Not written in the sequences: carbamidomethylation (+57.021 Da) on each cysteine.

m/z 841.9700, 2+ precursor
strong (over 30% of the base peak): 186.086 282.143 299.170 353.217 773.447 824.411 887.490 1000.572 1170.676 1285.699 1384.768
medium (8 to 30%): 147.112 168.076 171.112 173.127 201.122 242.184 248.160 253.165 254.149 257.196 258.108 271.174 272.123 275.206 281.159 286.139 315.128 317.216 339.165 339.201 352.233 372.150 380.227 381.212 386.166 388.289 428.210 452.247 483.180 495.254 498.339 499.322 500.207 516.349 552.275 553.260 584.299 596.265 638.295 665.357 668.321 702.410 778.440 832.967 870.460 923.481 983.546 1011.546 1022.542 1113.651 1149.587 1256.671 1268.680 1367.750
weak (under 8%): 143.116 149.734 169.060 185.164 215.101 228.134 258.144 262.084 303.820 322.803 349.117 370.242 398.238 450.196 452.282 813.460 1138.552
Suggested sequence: QGIVDGILNAGEQLKK
Certainty: very strong
Chemical formula: C73H127N21O24; Calculated monoisotopic mass: 1681.9363 Da; Matched intensity: 72%; Protein match: TPM domain-containing protein (Fjoh_1890, A5FIP5); Taxon: Flavobacterium johnsoniae; Residues the ladder does not order: Q1-G2, G11-E12
What each peak is: 299.170 -> b3, 1000.572 -> y9, 186.086 -> b2, 1170.676 -> y11, 1285.699 -> y12, 887.490 -> y8, 1384.768 -> y13, 773.447 -> y7, 282.143 -> b3-NH3, 702.410 -> y6, 495.254 -> b5-H2O, 168.076 -> b2-H2O, 315.128 -> internal GEQ, 381.212 -> b4-NH3, 275.206 -> y2, 870.460 -> y8-NH3, 272.123 -> internal VDG, 380.227 -> b4-H2O, 832.967 -> parent-H2O^2, 286.139 -> internal DGI, 665.357 -> b7-H2O, 498.339 -> y4-H2O, 428.210 -> internal GEQL, 372.150 -> internal NAGE, 281.159 -> b3-H2O, 1268.680 -> y12-NH3, 516.349 -> y4, 271.174 -> a3, 388.289 -> y3, 499.322 -> y4-NH3, 1113.651 -> y10, 242.184 -> internal LK, 1367.750 -> y13-NH3, 147.112 -> y1, 258.108 -> internal EQ, 983.546 -> y9-NH3, 553.260 -> b6-NH3, 257.196 -> y2-H2O, 171.112 -> internal GI, 386.166 -> internal AGEQ, 552.275 -> b6-H2O, 1149.587 -> b12-H2O, 778.440 -> b8-H2O, 228.134 -> internal LN, 370.242 -> a4, 398.238 -> b4, 169.060 -> b2-NH3, 143.116 -> internal GI-CO, 215.101 -> internal VD
Probably co-isolated: SLISNM[Oxidation]VVGVSEGFTK, charge 2, m/z 842.43; its peaks: 201.122 -> b2, 248.160 -> y2, 452.247 -> y4, 668.321 -> y6, 824.411 -> y8, 923.481 -> y9, 1022.542 -> y10

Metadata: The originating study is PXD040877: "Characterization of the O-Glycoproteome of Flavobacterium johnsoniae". Origin (species): Flavobacterium johnsoniae UW101. Sample conditions: strain: UW101; material: soluble fraction; extract: SDS-PAGE gel bands, trypsin digest. Digestion was done with trypsin. Instrument = Orbitrap Fusion Lumos.